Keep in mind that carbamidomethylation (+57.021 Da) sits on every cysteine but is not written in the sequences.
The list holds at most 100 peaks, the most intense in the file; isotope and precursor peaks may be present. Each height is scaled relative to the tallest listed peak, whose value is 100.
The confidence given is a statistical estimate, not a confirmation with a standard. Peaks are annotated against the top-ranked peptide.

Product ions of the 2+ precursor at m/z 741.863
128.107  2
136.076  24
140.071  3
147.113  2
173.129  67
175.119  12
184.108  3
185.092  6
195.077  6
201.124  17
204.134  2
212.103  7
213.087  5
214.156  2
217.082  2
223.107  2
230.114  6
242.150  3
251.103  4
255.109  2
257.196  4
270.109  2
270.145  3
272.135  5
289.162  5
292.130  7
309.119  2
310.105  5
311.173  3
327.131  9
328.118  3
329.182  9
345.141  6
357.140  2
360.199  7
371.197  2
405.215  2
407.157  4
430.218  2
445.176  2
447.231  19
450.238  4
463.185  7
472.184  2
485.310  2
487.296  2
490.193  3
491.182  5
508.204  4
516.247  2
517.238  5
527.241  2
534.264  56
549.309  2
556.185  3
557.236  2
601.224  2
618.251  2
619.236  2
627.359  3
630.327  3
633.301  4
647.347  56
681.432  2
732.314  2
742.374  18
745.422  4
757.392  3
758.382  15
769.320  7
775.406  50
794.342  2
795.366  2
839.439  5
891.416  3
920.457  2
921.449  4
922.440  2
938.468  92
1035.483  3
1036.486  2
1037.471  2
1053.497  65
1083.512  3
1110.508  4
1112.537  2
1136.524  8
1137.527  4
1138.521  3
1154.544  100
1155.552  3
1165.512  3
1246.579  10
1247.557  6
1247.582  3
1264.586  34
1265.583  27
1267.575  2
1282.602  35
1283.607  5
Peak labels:
- y1+, 175.119
- y2+, 289.162
- y3+, 360.199
- y4+, 447.231
- y5+, 534.264
- y6+, 647.347
- y7+, 775.406
- y8+, 938.468
- y9+, 1053.497
- y10+, 1154.544
- y11+, 1282.602
- b2+, 201.124
- b3+, 329.182
- y2-NH3+, 272.135
- y5-H2O+, 516.247
- y5-NH3+, 517.238
- y6-NH3+, 630.327
- y7-H2O+, 757.392
- y7-NH3+, 758.382
- y8-H2O+, 920.457
- y8-NH3+, 921.449
- y9-H2O+, 1035.483
- y10-H2O+, 1136.524
- y11-H2O+, 1264.586
- b3-H2O+, 311.173
- b5-H2O+, 527.241
- a2+, 173.129
- int. QT-H2O, 212.103
- int. IQ-CO, 214.156
- int. TD, 217.082
- int. QT, 230.114
- int. IQ, 242.150
- int. YQ, 292.130
- int. QTD-H2O, 327.131
- int. QTD, 345.141
- int. YQL, 405.215
- int. DYQ, 407.157
- int. QTDY, 508.204
- imm(Y), 136.076
- y9-H2O+ 13C, 1036.486
- y10-H2O+ 13C, 1137.527
- y10-H2O+ 13C2, 1138.521
- y10+ 13C, 1155.552
- y11-H2O+ 13C, 1265.583
- y11+ 13C, 1283.607
Assignment: SIQTDYQLSSANR - 0.99
Calculated monoisotopic mass: 1481.7110 Da; Matched intensity: 81%; Bonds covered: 11 of 12; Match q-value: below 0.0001; Residues the ladder does not order: S1-I2

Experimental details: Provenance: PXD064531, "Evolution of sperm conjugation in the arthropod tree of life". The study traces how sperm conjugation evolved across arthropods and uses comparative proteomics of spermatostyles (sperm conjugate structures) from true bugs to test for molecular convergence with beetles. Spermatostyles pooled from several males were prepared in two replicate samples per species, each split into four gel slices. The sample: organism: Cuerna striata; material: spermatostyles (pooled from several males); extract: SDS-PAGE gel slice, in-gel tryptic digest; fraction: gel slice 4. Peptides were generated by digestion with trypsin. MS used: Orbitrap Fusion Lumos.